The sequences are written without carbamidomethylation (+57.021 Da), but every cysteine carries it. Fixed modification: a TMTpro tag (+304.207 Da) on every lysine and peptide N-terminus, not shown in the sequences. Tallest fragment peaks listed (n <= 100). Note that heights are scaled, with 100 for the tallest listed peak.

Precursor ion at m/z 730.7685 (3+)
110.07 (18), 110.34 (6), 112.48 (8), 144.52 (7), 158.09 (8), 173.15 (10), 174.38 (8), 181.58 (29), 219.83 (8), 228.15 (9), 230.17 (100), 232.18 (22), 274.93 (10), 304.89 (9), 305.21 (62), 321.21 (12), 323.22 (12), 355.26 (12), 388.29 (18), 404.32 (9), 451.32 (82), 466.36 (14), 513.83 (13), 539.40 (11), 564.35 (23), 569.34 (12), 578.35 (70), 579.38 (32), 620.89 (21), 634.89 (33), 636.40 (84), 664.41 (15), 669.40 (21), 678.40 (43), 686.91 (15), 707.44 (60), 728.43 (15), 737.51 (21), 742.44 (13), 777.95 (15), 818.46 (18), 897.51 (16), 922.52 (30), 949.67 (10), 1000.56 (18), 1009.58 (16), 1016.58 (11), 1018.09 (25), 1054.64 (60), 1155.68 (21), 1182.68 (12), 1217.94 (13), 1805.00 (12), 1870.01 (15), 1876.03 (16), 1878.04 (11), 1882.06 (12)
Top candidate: KTSETLSQAGQK (99%)
Elemental formula: C76[13C]21H167N19[15N]6O30
Precursor mass error: -0.0 ppm
Intensity explained: 52%
Bond coverage: 9 of 11
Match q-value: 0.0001
From protein: Tumor protein D52 (Tpd52, Q62393)
Peak identities:
| m/z | ion |
|---|---|
| 305.21 | tag ion |
| 451.32 | y1 |
| 569.34 | b5-H2O++ |
| 578.35 | b5++ |
| 579.38 | y2 |
| 634.89 | b6++ |
| 636.40 | y3 |
| 669.40 | b7-H2O++ |
| 678.40 | b7++ |
| 707.44 | y4 |
| 737.51 | b1 |
| 742.44 | b8++ |
| 777.95 | b9++ |
| 818.46 | y5-NH3 |
| 922.52 | y6 |
| 1054.64 | b4 |
| 1155.68 | b5 |

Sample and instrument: This sample is of Mus musculus origin. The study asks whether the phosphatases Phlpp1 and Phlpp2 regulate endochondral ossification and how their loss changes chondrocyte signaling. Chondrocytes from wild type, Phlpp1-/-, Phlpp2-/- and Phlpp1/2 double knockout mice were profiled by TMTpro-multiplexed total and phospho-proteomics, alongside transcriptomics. The sample: material: chondrocytes; extract: total protein (unenriched); fraction: 12. Peptides were generated by digestion with trypsin. What were the spectra measured on? Orbitrap Fusion Lumos.